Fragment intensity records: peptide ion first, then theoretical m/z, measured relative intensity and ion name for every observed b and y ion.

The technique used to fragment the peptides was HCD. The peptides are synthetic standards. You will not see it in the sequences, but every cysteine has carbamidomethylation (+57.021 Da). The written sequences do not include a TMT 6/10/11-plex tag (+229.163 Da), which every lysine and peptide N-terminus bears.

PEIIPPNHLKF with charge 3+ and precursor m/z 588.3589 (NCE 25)
387.247	30	y4++
456.266	6	b2+
492.795	5	y6++
523.344	49	y2+
541.321	100	y7++
564.324	45	b8++
569.350	53	b3+
597.863	5	y8++
620.866	30	b9++
636.428	37	y3+
654.406	4	y9++
682.434	91	b4+
773.487	12	y4+
887.530	5	y5+
984.583	13	y6+
990.582	23	b7+
1081.636	6	y7+

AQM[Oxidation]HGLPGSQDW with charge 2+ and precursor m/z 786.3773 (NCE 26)
205.097	2	y1+
320.124	3	y2+
442.237	10	b6++
519.274	4	b8++
562.790	4	b9++
576.301	4	b3+
626.819	12	b10++
684.332	36	b11++
689.289	100	y6+
713.360	12	b4+
770.382	13	b5+
802.373	5	y7+
859.394	2	y8+
883.466	100	b6+
996.453	2	y9+
1037.540	3	b8+

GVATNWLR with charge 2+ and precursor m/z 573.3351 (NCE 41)
175.119	79	y1+
287.192	19	b1+
288.203	8	y2+
386.260	25	b2+
457.297	29	b3+
474.282	6	y3+
558.345	31	b4+
588.325	6	y4+
672.388	100	b5+
689.373	6	y5+
760.410	11	y6+
858.467	15	b6+
859.478	9	y7+

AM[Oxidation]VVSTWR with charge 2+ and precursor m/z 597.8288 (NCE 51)
175.119	100	y1+
301.207	75	b1+
361.198	29	y2+
448.243	18	b2+
462.246	23	y3+
547.311	7	b3+
549.278	6	y4+
648.346	7	y5+
747.415	10	y6+

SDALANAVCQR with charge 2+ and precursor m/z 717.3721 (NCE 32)
175.119	42	y1+
303.178	12	y2+
317.202	19	b1+
432.229	100	b2+
463.208	11	y3+
503.266	39	b3+
562.277	8	y4+
616.350	48	b4+
633.314	11	y5+
687.387	41	b5+
747.357	18	y6+
801.430	39	b6+
818.394	33	y7+
872.468	61	b7+
931.478	21	y8+
971.536	41	b8+
1002.515	77	y9+
1117.542	19	y10+
1131.567	11	b9+
1259.625	13	b10+

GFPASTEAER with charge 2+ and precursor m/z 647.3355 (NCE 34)
175.119	83	y1+
287.192	41	b1+
304.162	3	y2+
375.199	50	y3+
430.709	4	y8++
434.260	80	b2+
504.241	6	y4+
531.313	4	b3+
602.350	25	b4+
605.289	5	y5+
689.382	22	b5+
692.321	7	y6+
763.358	7	y7+
790.430	21	b6+
860.411	100	y8+
919.472	48	b7+
990.509	21	b8+
1007.479	14	y9+
1119.552	43	b9+

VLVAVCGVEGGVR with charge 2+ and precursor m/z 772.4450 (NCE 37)
175.119	39	y1+
274.187	2	y2+
329.239	100	b1+
331.209	3	y3+
388.230	59	y4+
442.323	83	b2+
517.273	5	y5+
541.391	54	b3+
612.428	57	b4+
616.341	2	y6+
673.363	15	y7+
711.497	29	b5+
833.393	22	y8+
871.527	10	b6+
928.549	21	b7+
932.462	21	y9+
1003.499	51	y10+
1027.617	8	b8+
1102.567	42	y11+
1156.660	6	b9+
1213.681	2	b10+
1215.651	59	y12+
1270.703	4	b11+

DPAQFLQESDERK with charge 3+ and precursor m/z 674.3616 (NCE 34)
266.692	21	y2++
331.213	100	y3++
345.197	77	b1+
376.276	14	y1+
388.727	3	y4++
432.243	23	y5++
442.250	3	b2+
496.764	2	y6++
513.287	9	b3+
532.377	2	y2+
560.793	2	y7++
617.335	5	y8++
641.346	28	b4+
661.419	7	y3+
690.870	5	y9++
754.899	5	y10++
776.446	2	y4+
788.414	18	b5+
790.418	4	y11++
823.405	3	b12++
838.944	83	y12++
863.478	2	y5+
901.498	8	b6+
992.521	2	y6+
1029.557	3	b7+
1120.580	2	y7+
1158.599	4	b8+
1233.664	2	y8+
1360.658	6	b10+
1380.732	1	y9+